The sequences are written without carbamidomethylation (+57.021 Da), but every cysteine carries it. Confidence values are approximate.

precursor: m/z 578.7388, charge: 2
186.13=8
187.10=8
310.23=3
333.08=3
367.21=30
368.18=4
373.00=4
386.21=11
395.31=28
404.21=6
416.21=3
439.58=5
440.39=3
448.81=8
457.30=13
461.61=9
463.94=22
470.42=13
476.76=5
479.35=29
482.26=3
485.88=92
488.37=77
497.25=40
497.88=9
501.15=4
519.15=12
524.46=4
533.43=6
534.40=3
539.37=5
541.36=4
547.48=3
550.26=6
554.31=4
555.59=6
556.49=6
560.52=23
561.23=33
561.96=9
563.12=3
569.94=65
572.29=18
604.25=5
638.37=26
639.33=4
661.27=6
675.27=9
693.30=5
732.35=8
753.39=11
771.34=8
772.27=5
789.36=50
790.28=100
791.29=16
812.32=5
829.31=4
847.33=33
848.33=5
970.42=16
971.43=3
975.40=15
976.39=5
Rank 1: GEGCDRDGKY (very high)
Modifications: only the fixed ones | Error: +1.3 ppm | Intensity explained: 59% | Backbone bonds with an ion: 9 of 9 | Neutral mass: 1155.463 Da
Assigned peaks: y(2) at 310.23, y(3) at 367.21, y(4) at 482.26, y(5) at 638.37, y(6) at 753.39, y(7)++ at 457.30, y(8) at 970.42, y(8)++ at 485.88, y(9)++ at 550.26, b(2) at 187.10, b(4) at 404.21, b(5) at 519.15, b(6) at 675.27, b(7) at 790.28, b(8) at 847.33, b(9) at 975.40, b(9)++ at 488.37, b(4)-H2O at 386.21, b(5)-H2O at 501.15, b(8)-H2O at 829.31, parent-H2O++ at 569.94, y(3) 13C at 368.18, y(5) 13C at 639.33, b(7) 13C at 791.29, b(8) 13C at 848.33, y(8) 13C at 971.43, b(9) 13C at 976.39

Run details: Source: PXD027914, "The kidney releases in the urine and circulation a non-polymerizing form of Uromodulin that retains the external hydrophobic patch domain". The material is from Homo sapiens. Sample details: method: Orbitrap Fusion Lumos, chymotrypsin digest, CID. The enzyme used for digestion was chymotrypsin. The fragments were produced by CID. Expect fragment mass errors of up to 0.5 m/z.